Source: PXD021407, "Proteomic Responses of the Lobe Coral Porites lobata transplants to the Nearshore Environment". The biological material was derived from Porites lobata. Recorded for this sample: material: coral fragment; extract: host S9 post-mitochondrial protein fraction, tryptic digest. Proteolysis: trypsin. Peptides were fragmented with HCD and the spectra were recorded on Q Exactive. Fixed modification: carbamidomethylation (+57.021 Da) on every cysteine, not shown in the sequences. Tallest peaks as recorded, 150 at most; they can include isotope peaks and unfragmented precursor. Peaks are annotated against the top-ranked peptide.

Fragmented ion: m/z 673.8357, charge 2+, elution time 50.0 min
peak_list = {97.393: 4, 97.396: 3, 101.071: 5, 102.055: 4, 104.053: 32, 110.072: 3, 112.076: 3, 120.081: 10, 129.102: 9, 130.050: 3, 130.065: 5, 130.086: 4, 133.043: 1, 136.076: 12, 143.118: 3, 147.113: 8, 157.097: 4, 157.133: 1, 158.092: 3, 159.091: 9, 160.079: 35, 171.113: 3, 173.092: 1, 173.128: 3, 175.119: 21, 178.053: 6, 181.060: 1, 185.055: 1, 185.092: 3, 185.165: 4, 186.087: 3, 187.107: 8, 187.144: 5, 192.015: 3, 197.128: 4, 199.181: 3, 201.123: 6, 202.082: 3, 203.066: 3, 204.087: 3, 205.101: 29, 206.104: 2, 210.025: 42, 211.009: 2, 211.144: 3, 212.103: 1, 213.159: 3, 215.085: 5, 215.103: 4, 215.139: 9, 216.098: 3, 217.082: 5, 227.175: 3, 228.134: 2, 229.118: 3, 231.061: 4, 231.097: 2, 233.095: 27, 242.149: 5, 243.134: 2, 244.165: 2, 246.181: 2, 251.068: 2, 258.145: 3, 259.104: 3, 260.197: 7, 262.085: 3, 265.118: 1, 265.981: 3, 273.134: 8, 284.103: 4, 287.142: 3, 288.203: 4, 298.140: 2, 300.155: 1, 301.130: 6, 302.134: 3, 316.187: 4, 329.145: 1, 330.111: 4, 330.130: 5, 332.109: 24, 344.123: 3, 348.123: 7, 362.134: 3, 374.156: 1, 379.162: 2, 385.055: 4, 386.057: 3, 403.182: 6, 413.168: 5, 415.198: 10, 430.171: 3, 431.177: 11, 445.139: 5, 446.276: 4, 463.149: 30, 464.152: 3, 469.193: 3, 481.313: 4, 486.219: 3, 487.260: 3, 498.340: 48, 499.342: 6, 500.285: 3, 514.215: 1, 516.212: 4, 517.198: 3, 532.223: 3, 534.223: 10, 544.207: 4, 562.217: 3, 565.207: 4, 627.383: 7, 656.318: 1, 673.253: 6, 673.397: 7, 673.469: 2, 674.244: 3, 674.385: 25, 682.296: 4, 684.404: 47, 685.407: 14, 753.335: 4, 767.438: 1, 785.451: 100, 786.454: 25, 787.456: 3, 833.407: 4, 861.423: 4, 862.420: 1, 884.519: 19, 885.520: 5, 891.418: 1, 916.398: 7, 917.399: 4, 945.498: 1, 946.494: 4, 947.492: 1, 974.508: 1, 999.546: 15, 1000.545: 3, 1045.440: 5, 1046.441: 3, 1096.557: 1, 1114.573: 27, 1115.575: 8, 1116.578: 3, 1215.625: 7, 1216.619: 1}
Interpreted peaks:
- y1, 175.119
- y2, 288.203
- y4, 498.340
- y5, 627.383
- y6, 684.404
- y7, 785.451
- y8, 884.519
- y9, 999.546
- y10, 1114.573
- y11, 1215.625
- b2, 233.095
- b3, 348.123
- b4, 463.149
- b5, 562.217
- y1-17, 158.092
- y4-17, 481.313
- y7-18, 767.438
- y10-18, 1096.557
- b2-18, 215.085
- b3-18, 330.111
- b4-18, 445.139
- b5-18, 544.207
- a2, 205.101
- a5, 534.223
- internal-VT-28, 173.128
- internal-DV-28, 187.107
- internal-LI-28, 199.181
- internal-VT, 201.123
- internal-DD-28, 203.066
- internal-PL, 211.144
- internal-DV, 215.103
- internal-TD, 217.082
- internal-LI, 227.175
- internal-DD, 231.061
- internal-VTG, 258.145
- internal-DDV, 330.130
- internal-TDD, 332.109
- internal-TDDV, 431.177
- immonium E, 102.055
- immonium M, 104.053
- a2 M+1, 206.104
- b4 M+1, 464.152
- y4 M+1, 499.342
- y6 M+1, 685.407
- y7 M+1, 786.454
- y7 M+2, 787.456
- y8 M+1, 885.520
- y9 M+1, 1000.545
- y10 M+1, 1115.575
- y10 M+2, 1116.578
- y11 M+1, 1216.619
First choice: MTDDVTGEPLIR 99%
Formula: C56H95N15O21S | Explained intensity: 58% | Backbone bonds with an ion: 10 of 11 | From protein: Adenylate kinase (PLOB_00030703, A0ABN8RZE4) | Measured neutral mass: 1345.657 Da